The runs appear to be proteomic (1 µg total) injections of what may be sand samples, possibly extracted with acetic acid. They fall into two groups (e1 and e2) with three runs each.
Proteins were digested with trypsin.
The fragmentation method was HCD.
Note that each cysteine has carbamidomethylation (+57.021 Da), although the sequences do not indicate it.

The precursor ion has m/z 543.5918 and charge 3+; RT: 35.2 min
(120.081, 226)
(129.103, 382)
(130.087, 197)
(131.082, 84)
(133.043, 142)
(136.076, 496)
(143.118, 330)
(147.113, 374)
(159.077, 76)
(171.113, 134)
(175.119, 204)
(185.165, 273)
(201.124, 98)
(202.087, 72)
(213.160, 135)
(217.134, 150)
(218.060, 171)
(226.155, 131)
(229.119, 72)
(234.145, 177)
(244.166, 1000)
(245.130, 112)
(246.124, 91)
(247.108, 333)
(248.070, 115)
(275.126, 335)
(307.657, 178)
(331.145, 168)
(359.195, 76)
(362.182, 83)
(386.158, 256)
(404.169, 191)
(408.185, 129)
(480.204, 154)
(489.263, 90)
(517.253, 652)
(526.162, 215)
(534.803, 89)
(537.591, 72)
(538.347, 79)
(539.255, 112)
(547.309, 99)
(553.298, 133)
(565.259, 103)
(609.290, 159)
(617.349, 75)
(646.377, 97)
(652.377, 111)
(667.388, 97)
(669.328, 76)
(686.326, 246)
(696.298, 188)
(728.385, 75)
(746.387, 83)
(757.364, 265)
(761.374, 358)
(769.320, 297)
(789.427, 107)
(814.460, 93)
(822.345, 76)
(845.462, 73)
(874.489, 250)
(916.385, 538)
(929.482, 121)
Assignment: HHELPFVCSYDPK
Chance of being right: 0.99
Mods: only the fixed ones
Formula: C74H105N19O21S
Error: +5.1 ppm
Share of listed intensity explained: 47%
Measured neutral mass: 1627.754 Da
Stretches of unproven order: S9-Y10
Interpreted peaks:
(120.081, 226) <F immonium>
(129.103, 382) <y1-H2O>
(130.087, 197) <y1-NH3>
(131.082, 84) <?>
(133.043, 142) <C(cam) immonium>
(136.076, 496) <Y immonium>
(143.118, 330) <?>
(147.113, 374) <y1>
(159.077, 76) <?>
(171.113, 134) <?>
(175.119, 204) <?>
(185.165, 273) <?>
(201.124, 98) <?>
(202.087, 72) <?>
(213.160, 135) <?>
(217.134, 150) <?>
(218.060, 171) <?>
(226.155, 131) <y2-H2O>
(229.119, 72) <?>
(234.145, 177) <?>
(244.166, 1000) <y2>
(245.130, 112) <?>
(246.124, 91) <?>
(247.108, 333) <?>
(248.070, 115) <?>
(275.126, 335) <b2>
(307.657, 178) <b5^2>
(331.145, 168) <?>
(359.195, 76) <y3>
(362.182, 83) <?>
(386.158, 256) <b3-H2O>
(404.169, 191) <b3>
(408.185, 129) <?>
(480.204, 154) <?>
(489.263, 90) <?>
(517.253, 652) <b4>
(526.162, 215) <internal CSYD>
(534.803, 89) <?>
(537.591, 72) <parent-H2O^3>
(538.347, 79) <?>
(539.255, 112) <?>
(547.309, 99) <?>
(553.298, 133) <?>
(565.259, 103) <?>
(609.290, 159) <y5>
(617.349, 75) <?>
(646.377, 97) <?>
(652.377, 111) <?>
(667.388, 97) <?>
(669.328, 76) <?>
(686.326, 246) <?>
(696.298, 188) <?>
(728.385, 75) <?>
(746.387, 83) <?>
(757.364, 265) <?>
(761.374, 358) <b6>
(769.320, 297) <y6>
(789.427, 107) <?>
(814.460, 93) <?>
(822.345, 76) <?>
(845.462, 73) <?>
(874.489, 250) <?>
(916.385, 538) <?>
(929.482, 121) <?>